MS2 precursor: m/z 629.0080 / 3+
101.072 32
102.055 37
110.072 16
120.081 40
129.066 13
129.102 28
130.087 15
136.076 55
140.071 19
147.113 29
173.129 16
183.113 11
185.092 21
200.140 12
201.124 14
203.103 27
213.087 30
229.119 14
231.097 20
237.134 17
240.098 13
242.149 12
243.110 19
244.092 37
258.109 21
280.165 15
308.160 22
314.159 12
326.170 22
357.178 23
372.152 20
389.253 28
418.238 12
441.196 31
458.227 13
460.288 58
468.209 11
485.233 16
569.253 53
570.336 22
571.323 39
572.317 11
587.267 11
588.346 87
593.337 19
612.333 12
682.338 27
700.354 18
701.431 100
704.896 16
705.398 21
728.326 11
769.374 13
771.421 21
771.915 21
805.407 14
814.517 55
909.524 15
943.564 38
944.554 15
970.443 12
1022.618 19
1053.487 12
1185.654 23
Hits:
  ETLDQINQELIQ(deam)AKKL	80%
  ETLDQIN(deam)QELIQAKKL	5%
  ETLDQINQ(deam)ELIQAKKL	5%
Protein: E3 ubiquitin-protein ligase RNF213 (RNF213, Q63HN8) | Organism: Homo sapiens | Measured neutral mass: 1884.002 Da
Assignments (best match):
m/z 569.25: b5-H2O
m/z 943.56: y8
m/z 102.06: a1
m/z 101.07: immonium Q
m/z 441.20: b4-H2O
m/z 213.09: b2-H2O
m/z 203.10: a2
m/z 682.34: b6-H2O
m/z 357.18: int LDQ
m/z 1185.65: y10
m/z 326.17: b3-H2O
m/z 705.40: y12-NH3++
m/z 771.42: y13++
m/z 231.10: b2
m/z 372.15: int NQE
m/z 593.34: y10++
m/z 700.35: b6
m/z 704.90: y12-H2O++
m/z 485.23: int INQE
m/z 1053.49: b9-H2O
m/z 587.27: b5

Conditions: Organism: Homo sapiens. Experimental condition: strain: Jurkat; extract: K-GG peptide immunoprecipitation; method: SILAC triple labelling (light/medium/heavy), basic reversed-phase fractionation; fraction: basic reversed-phase fraction 4. Fragmentation was done with HCD.